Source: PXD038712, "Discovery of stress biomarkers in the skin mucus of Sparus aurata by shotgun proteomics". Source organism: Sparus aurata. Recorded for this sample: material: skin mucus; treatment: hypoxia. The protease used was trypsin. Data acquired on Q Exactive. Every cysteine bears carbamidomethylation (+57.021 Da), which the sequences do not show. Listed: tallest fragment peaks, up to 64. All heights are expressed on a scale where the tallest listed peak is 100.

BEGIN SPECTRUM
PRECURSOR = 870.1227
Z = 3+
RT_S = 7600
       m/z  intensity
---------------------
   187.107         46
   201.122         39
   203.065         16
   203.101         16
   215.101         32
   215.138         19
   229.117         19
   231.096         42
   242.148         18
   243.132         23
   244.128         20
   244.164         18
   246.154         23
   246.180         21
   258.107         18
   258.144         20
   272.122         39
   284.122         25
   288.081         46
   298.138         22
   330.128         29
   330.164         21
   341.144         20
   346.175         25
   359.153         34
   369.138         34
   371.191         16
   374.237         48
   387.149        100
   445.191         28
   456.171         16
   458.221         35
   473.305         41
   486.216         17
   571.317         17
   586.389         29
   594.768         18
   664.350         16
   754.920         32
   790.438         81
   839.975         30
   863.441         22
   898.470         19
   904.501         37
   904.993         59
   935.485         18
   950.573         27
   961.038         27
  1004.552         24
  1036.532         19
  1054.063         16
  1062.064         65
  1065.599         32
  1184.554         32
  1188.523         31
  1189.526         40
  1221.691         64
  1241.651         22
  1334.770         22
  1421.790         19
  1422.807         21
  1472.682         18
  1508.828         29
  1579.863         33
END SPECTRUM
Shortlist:
  VDDGVDSLEVASSLGVDHQVIVGAVK [0.99]
Mods: none
Elemental formula: C112H186N30O41
Error: +2.7 ppm
Share of listed intensity explained: 66%
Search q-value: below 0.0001
Organism: Sparus aurata
Order not shown by the fragments: V1-D2, G15-V16, H18-V20, G23-A24, V25-K26
What each peak is:
- 187.107: a(2)
- 201.122: internal SL
- 203.065: internal DS
- 215.101: b(2)
- 215.138: internal LE-CO
- 229.117: internal EV
- 243.132: internal LE
- 246.180: y(2)
- 258.144: internal VAS
- 272.122: internal DGV
- 288.081: internal DDG
- 330.128: b(3)
- 330.164: internal SLE
- 359.153: a(4)
- 369.138: b(4)-H2O
- 374.237: y(4)
- 387.149: b(4)
- 445.191: internal DSLE
- 458.221: a(5)
- 473.305: y(5)
- 486.216: b(5)
- 586.389: y(6)
- 754.920: y(15)^2+
- 790.438: y(16)^2+
- 839.975: y(17)^2+
- 904.501: y(18)^2+
- 950.573: y(9)
- 961.038: y(19)^2+
- 1004.552: y(20)^2+
- 1062.064: y(21)^2+
- 1065.599: y(10)
- 1221.691: y(12)
- 1334.770: y(13)
- 1421.790: y(14)
- 1508.828: y(15)
- 1579.863: y(16)